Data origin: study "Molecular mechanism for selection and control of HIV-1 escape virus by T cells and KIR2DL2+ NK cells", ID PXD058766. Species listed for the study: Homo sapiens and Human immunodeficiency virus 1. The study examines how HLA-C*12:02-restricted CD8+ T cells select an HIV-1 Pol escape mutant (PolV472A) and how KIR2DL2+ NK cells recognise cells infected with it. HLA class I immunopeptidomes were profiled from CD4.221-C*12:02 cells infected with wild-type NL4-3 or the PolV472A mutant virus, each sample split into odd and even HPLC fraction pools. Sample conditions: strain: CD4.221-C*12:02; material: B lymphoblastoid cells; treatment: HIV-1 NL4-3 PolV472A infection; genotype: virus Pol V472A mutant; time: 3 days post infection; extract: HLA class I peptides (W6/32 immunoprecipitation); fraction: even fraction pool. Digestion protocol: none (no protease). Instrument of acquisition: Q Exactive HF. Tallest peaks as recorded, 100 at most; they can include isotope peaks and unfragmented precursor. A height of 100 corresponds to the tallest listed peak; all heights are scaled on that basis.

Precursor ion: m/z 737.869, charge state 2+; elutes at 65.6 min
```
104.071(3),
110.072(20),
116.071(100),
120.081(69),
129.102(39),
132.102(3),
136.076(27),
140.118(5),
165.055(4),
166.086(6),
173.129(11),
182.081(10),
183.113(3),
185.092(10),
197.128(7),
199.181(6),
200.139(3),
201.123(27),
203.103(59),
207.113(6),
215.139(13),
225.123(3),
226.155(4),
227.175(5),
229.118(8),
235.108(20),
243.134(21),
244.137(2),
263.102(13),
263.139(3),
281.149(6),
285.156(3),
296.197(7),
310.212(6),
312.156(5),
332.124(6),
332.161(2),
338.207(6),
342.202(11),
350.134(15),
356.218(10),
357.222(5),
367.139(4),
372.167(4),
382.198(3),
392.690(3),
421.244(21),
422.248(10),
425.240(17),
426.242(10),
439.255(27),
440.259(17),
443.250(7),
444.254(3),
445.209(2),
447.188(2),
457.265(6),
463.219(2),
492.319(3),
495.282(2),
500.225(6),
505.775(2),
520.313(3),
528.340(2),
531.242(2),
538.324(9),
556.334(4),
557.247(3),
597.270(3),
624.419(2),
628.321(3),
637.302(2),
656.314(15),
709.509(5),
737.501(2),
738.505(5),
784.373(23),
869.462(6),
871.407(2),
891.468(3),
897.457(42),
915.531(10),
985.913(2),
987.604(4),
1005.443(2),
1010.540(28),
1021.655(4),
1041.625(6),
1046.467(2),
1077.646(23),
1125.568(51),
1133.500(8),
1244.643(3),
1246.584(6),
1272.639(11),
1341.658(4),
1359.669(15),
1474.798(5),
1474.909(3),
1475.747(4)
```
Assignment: FSHQGVQLIDFSP
Confidence in the match: near certain
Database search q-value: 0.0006; Protein match: Eukaryotic translation initiation factor 3 subunit B (EIF3B, P55884); Protein's organism: Homo sapiens
Explained peaks: 110.07 is Imm-H | 116.07 is y1 | 120.08 is Imm-F | 185.09 is y2-H2O | 199.18 is int(LI-CO) | 201.12 is int(ID-CO) | 203.10 is y2 | 207.11 is a2 | 227.18 is int(LI) | 229.12 is int(ID) | 235.11 is b2 | 263.10 is int(DF) | 285.16 is int(QGV) | 332.12 is int(DFS-H2O) | 332.16 is y3-H2O | 342.20 is int(LID) | 350.13 is int(DFS) | 372.17 is b3 | 392.69 is b7²⁺ | 447.19 is y4-H2O | 463.22 is int(IDFS) | 500.23 is b4 | 505.78 is b9²⁺ | 557.25 is b5 | 628.32 is a6 | 656.31 is b6 | 784.37 is b7 | 869.46 is a8 | 897.46 is b8 | 1010.54 is b9 | 1125.57 is b10 | 1244.64 is a11 | 1272.64 is b11 | 1341.66 is b12-H2O | 1359.67 is b12